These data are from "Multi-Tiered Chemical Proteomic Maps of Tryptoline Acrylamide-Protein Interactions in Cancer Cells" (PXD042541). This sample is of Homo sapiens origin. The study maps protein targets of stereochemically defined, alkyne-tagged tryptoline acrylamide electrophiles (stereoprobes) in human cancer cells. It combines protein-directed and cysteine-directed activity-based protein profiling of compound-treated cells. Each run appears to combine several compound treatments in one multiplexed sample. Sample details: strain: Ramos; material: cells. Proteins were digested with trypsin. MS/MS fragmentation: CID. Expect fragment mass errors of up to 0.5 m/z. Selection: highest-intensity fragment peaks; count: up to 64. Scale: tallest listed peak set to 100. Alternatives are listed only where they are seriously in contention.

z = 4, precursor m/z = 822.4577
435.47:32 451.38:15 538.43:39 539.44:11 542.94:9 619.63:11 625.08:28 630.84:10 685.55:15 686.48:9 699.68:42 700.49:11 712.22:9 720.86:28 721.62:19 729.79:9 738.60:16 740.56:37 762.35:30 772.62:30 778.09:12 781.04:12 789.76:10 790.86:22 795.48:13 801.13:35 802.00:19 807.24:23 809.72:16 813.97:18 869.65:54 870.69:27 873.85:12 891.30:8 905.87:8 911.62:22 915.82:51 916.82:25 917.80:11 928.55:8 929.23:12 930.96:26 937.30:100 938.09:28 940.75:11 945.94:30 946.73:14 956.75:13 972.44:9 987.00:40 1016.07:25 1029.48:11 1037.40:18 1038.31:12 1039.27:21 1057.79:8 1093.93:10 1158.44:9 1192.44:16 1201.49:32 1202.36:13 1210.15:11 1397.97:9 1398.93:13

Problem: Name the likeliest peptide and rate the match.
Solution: QNSPAGNK[+304.2071]ENIK[+304.2071]PNETSPSFSK[+304.2071]
Confidence: 0.99

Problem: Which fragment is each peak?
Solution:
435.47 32 y5++
451.38 15 y1
538.43 39 y2
539.44 11 y2 13C
542.94 9 ?
619.63 11 ?
625.08 28 ?
630.84 10 ?
685.55 15 y3
686.48 9 ?
699.68 42 y10++
700.49 11 ?
712.22 9 ?
720.86 28 ?
721.62 19 ?
729.79 9 b11++ or y14+++
738.60 16 ?
740.56 37 ?
762.35 30 ?
772.62 30 y4
778.09 12 b16+++
781.04 12 ?
789.76 10 ?
790.86 22 ?
795.48 13 ?
801.13 35 ?
802.00 19 ?
807.24 23 ?
809.72 16 ?
813.97 18 ?
869.65 54 y5
870.69 27 y5 13C
873.85 12 y15+++
891.30 8 ?
905.87 8 ?
911.62 22 ?
915.82 51 y11++
916.82 25 ?
917.80 11 ?
928.55 8 ?
929.23 12 ?
930.96 26 y17+++
937.30 100 ?
938.09 28 ?
940.75 11 ?
945.94 30 b12++
946.73 14 ?
956.75 13 y6
972.44 9 y12++
987.00 40 y19+++
1016.07 25 ?
1029.48 11 y13++
1037.40 18 ?
1038.31 12 ?
1039.27 21 ?
1057.79 8 y7
1093.93 10 y14++
1158.44 9 ?
1192.44 16 ?
1201.49 32 ?
1202.36 13 ?
1210.15 11 ?
1397.97 9 y10
1398.93 13 ?

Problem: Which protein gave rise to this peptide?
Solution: Ataxin-2 (ATXN2, Q99700), residues 756 to 777.

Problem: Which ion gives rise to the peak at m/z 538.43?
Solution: Assignment for m/z 538.43: y2, i.e. the last 2 residues (SK), charge 1+.